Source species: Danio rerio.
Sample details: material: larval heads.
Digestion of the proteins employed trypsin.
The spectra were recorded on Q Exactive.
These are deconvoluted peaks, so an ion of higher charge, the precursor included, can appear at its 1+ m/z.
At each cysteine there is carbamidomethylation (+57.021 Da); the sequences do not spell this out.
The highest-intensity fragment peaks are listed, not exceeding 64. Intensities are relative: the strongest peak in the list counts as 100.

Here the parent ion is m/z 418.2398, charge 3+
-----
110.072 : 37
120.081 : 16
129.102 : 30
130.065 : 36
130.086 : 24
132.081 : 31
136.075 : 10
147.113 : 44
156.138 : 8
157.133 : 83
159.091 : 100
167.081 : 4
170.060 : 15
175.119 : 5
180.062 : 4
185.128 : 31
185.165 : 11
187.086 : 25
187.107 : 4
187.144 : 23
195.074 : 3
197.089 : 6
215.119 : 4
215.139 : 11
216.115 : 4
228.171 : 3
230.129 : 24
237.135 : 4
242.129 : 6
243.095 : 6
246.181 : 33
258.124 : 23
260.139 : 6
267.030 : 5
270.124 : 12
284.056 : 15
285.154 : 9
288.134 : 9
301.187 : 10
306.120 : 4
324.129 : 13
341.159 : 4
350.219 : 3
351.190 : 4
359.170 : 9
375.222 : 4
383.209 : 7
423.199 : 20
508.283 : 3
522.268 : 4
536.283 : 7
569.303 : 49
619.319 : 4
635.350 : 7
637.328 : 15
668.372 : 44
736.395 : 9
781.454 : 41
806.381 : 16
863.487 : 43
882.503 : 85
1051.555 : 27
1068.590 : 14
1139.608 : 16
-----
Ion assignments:
147.113  y1 +K
246.181  y2 +V
375.222  y3 +E
569.303  y5 +HG
285.154  y5^2
668.372  y6 +V
781.454  y7 +L
882.503  y8 +T
1068.590  y9 +W
1139.608  y10 +A
185.128  b2 +LA
129.102  y1-H2O
130.086  y1-NH3
228.171  y2-H2O
1051.555  y9-NH3
157.133  a2
187.144  int. TL-CO
215.139  int. TL
230.129  int. AW-CO
237.135  int. VH
258.124  int. AW
260.139  int. WT-CO
270.124  int. WT-H2O
288.134  int. WT
306.120  int. HGE-H2O
324.129  int. HGE
341.159  int. AWT-H2O
350.219  int. LVH
359.170  int. AWT
423.199  int. VHGE
110.072  imm H
159.091  imm W
Ranking:
  LAWTLVHGEVK - 99%
Formula: C59H93N15O15 | Monoisotopic mass: 1251.6976 Da | Error: +0.0 ppm | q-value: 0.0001 | From protein: Titin isoform X1 (ttn.1, A0AC58GHJ4) | Order not shown by the fragments: H7-G8